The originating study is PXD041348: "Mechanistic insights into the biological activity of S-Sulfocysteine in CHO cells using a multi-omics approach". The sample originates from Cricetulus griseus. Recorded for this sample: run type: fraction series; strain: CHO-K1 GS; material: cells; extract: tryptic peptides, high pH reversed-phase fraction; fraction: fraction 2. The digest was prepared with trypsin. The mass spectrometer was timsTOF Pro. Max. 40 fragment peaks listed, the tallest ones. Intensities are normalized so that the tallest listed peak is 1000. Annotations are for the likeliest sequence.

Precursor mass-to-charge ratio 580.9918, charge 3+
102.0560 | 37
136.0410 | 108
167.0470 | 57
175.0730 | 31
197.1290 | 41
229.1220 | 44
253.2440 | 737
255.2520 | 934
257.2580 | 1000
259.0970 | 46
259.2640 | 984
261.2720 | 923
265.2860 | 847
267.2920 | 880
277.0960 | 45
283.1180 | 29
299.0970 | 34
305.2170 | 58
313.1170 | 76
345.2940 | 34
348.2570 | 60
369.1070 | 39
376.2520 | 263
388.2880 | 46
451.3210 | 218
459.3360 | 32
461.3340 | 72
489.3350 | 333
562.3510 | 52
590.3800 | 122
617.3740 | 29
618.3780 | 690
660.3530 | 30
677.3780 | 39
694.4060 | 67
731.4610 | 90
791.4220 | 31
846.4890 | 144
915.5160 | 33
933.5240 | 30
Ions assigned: 102.0560 = imm. E, 305.2170 = whole tag, 348.2570 = a1, 376.2520 = b1, 451.3210 = y1, 489.3350 = b2, 562.3510 = y2-H2O, 590.3800 = a3, 618.3780 = b3, 677.3780 = y3-NH3, 694.4060 = y3, 731.4610 = b4, 791.4220 = y4-NH3, 846.4890 = b5, 915.5160 = b6-H2O, 933.5240 = b6
Sequence: (tmtpro)-ALELDSNNEK(tmtpro)
Assignment confidence: very strong, 99%
Error: -0.9 ppm
Explained intensity: 24%
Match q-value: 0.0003
Measured neutral mass: 1739.954 Da
Order not shown by the fragments: N8-E9